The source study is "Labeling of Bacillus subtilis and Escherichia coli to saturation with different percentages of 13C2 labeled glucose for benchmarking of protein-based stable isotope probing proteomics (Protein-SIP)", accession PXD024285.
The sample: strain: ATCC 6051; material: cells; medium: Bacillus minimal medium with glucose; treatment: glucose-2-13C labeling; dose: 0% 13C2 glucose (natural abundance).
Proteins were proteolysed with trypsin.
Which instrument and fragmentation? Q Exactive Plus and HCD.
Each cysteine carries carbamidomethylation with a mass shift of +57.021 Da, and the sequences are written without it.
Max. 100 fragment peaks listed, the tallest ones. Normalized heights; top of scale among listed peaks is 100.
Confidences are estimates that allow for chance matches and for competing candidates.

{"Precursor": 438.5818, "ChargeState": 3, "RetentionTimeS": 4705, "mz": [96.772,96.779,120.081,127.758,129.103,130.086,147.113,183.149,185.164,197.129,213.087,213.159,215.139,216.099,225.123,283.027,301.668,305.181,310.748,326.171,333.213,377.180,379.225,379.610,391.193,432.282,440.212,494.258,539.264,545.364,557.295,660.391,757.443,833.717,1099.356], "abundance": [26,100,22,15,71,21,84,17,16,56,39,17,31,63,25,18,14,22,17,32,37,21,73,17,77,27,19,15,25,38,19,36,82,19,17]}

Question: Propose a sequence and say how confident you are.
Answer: {"ELTNVPDIVSVK": "99%"}

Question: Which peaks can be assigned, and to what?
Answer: y1-H2O+ = 129.10, y1-NH3+ = 130.09, y1+ = 147.11, internal IV-CO = 185.16, internal VP = 197.13, internal PD = 213.09, internal IV = 213.16, a2+ = 215.14, internal TN = 216.10, b2-H2O+ = 225.12, b3-H2O+ = 326.17, y3+ = 333.21, y7++ = 379.23, y4+ = 432.28, b4-H2O+ = 440.21, y5+ = 545.36, b5+ = 557.30, y6+ = 660.39, y7+ = 757.44

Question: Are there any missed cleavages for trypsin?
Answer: No missed sites.

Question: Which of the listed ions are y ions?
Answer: y1, y3, y4, y5, y6 and y7.

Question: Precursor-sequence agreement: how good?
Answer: Compared with the calculated m/z (438.5819), the error amounts to -0.2 ppm.

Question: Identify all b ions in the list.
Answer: b5.